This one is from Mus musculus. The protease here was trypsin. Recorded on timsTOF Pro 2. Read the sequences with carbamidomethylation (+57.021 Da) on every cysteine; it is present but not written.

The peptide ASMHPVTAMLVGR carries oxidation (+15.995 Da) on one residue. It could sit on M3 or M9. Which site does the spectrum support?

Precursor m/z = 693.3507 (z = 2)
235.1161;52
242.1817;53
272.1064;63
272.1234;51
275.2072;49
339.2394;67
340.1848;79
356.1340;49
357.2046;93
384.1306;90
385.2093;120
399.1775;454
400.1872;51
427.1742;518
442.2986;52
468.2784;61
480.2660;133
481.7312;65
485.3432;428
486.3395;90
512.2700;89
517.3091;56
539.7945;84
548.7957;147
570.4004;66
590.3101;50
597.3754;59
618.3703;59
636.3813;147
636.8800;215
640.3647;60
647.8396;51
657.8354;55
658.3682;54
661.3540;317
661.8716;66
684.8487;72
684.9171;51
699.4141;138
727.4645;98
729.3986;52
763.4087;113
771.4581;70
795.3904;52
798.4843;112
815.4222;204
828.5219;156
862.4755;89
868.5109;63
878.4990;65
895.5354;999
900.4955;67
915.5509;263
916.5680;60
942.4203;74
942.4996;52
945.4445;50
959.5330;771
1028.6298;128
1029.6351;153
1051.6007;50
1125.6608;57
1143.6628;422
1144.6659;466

M9 accounts for b4 at 427.1742, y10++ at 548.7957 and y9 at 959.5330, which M3 cannot do. It sits on M9: ASMHPVTAM(+15.99)LVGR.

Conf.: 99%
Interpreted peaks: 895.5354 y9-CH4SO; 959.5330 y9; 427.1742 b4; 399.1775 a4; 661.3540 prec-CH4SO++; 548.7957 y10++; 699.4141 y7-CH4SO; 480.2660 y9++; 763.4087 y7; 798.4843 y8-CH4SO; 862.4755 y8; 539.7945 y10-H2O++; 942.4203 b9; 684.8487 prec-NH3++; 272.1064 b3-H2O; 657.8354 y12++; 942.4996 y9-NH3; 795.3904 b8